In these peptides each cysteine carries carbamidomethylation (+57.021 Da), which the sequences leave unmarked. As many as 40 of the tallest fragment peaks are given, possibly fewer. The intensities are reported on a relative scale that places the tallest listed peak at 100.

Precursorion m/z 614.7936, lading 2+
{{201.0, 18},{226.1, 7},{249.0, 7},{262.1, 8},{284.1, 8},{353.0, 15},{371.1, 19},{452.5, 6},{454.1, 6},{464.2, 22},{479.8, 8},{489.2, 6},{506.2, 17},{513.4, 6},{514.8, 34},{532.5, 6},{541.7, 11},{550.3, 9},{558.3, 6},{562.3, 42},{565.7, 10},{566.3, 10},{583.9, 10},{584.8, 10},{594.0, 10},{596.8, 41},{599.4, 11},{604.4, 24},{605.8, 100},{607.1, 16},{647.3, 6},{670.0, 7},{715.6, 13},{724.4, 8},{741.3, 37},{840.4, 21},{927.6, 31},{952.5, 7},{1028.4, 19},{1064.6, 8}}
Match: EATSVHDLNDK
Confidence: 0.99
Mods: none; Elemental formula: C50H81N15O21; Monoisotopic mass: 1227.5731 Da; Mass error: -0.4 ppm; Intensity explained: 55%; Organism: Mus musculus; Observed mass: 1227.573 Da; Order not fixed by the main ion series: L8-N9, D10-K11
Fragment matches:
262.1 → y2
489.2 → y4
604.4 → y5
741.3 → y6
840.4 → y7
927.6 → y8
464.2 → y8(2+)
1028.4 → y9
514.8 → y9(2+)
550.3 → y10(2+)
201.0 → b2
724.4 → y6-NH3
284.1 → b3-H2O
371.1 → b4-H2O or y6(2+)
605.8 → prec-H2O(2+)

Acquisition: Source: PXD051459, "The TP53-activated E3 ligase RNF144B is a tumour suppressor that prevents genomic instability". The sample was obtained from Mus musculus. Sample details: material: oncogene-expressing (E1A, HRas G12V) mouse embryonic fibroblasts; genotype: control shRNA (Renilla); medium: DMEM with 10% FBS. Proteins were subjected to digestion with trypsin. Precursors were fragmented using HCD; instrument: Orbitrap Eclipse. Fragments were measured at unit resolution, so match them within 0.5 m/z.